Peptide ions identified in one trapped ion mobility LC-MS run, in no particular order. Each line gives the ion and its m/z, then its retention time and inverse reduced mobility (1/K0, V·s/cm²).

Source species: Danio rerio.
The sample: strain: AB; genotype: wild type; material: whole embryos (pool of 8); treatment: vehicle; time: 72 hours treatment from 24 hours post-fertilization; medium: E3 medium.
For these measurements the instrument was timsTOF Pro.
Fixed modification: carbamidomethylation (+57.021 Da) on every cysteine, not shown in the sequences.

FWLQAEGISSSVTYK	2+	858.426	62.9	1.084
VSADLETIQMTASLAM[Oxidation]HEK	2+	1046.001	63.9	1.252
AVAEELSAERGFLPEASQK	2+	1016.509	61.8	1.193
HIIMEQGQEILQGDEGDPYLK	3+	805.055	63.3	0.905
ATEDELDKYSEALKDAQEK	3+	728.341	61.9	0.958
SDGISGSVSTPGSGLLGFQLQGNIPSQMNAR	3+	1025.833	63.7	1.017
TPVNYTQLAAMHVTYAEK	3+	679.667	62.6	0.912
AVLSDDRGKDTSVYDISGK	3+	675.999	61.8	0.868
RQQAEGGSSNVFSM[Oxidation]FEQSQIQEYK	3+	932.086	62.0	0.950
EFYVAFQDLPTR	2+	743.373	62.3	0.995
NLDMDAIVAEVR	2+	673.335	61.7	0.935
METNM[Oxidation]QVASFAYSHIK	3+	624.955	63.9	0.877
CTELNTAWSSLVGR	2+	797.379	61.5	1.020
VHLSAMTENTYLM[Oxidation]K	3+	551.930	63.6	0.768
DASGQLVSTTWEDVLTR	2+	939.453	62.4	1.104
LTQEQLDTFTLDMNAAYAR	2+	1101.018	62.3	1.193
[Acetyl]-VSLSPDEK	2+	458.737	19.6	0.762
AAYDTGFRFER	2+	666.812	61.2	0.946
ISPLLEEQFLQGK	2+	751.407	62.4	1.010
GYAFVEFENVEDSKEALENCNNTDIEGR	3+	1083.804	63.9	1.030
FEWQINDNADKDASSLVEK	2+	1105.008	62.3	1.197
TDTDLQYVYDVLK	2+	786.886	64.0	1.026
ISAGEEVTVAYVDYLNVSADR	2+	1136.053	63.9	1.218
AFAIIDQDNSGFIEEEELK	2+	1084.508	61.5	1.188
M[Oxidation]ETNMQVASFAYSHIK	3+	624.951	61.9	0.904
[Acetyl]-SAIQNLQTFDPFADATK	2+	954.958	63.3	1.124
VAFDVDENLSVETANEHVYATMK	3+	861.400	63.8	1.014
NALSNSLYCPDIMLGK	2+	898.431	62.0	1.082
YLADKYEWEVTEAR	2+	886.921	61.9	1.082
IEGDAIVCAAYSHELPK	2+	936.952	61.9	1.203
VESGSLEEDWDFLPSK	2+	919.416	62.0	1.091
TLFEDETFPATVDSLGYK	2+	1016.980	64.1	1.148
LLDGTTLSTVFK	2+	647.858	63.7	0.932
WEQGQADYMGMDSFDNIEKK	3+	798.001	61.9	0.960
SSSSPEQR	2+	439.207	18.8	0.740
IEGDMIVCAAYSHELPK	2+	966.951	63.6	1.202
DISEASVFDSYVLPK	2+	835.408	61.9	1.146
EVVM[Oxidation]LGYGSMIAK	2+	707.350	61.3	0.971
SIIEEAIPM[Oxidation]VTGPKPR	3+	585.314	63.5	0.775
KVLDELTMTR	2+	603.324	61.8	0.896
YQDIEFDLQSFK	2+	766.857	61.5	1.000
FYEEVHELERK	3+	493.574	63.9	0.756
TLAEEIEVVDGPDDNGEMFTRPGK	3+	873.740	63.6	0.916
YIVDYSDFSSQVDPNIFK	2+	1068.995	63.4	1.175
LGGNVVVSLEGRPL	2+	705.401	62.1	0.964
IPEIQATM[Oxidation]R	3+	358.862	60.2	0.700
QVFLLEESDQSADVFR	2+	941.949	63.4	1.098
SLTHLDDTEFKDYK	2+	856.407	63.9	1.101
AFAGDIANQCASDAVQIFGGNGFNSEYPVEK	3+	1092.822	62.1	1.193
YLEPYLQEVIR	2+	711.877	63.6	0.970